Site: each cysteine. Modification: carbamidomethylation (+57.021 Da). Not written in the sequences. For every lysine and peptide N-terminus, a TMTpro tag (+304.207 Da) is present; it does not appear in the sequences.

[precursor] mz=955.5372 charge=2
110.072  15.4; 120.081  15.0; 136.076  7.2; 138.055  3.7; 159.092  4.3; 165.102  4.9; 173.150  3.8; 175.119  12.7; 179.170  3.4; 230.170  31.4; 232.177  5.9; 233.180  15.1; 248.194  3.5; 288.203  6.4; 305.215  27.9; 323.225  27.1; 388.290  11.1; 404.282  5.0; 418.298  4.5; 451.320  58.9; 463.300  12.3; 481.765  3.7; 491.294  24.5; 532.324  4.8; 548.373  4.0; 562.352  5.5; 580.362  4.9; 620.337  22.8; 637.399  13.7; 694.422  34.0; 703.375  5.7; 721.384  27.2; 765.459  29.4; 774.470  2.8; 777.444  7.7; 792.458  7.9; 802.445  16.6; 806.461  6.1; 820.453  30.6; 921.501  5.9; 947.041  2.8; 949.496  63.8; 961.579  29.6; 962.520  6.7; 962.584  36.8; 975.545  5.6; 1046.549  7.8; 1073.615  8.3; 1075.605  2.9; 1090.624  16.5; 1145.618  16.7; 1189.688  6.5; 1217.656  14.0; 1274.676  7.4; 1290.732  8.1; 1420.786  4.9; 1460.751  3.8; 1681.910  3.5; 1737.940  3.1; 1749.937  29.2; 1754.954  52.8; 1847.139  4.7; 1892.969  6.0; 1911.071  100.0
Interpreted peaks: 451.32: y(1) +K, 637.40: y(2) +W, 694.42: y(3) +G, 765.46: y(4) +A, 961.58: y(6) +PV, 1090.62: y(7) +E, 1189.69: y(8) +V, 1290.73: y(9) +T, 491.29: b(1) +W, 620.34: b(2) +E, 721.38: b(3) +T, 820.45: b(4) +V, 949.50: b(5) +E, 1046.55: b(6) +P, 1145.62: b(7) +V, 703.38: b(3)-H2O, 802.45: b(4)-H2O, 463.30: a(1), 792.46: a(4), 921.50: a(5), 159.09: immonium W, 305.22: tag ion
First choice: WETVEPVAGWK 99%
PTMs: only the fixed ones | Matched intensity: 48% | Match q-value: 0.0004 | Organism: Python bivittatus

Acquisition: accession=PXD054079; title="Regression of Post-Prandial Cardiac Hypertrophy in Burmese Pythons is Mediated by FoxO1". Source species: Python bivittatus. Digest: trypsin. Mass spectrometer: Q Exactive HF-X. Multiply charged fragments may be listed at their singly charged m/z, since the data were charge-deconvoluted.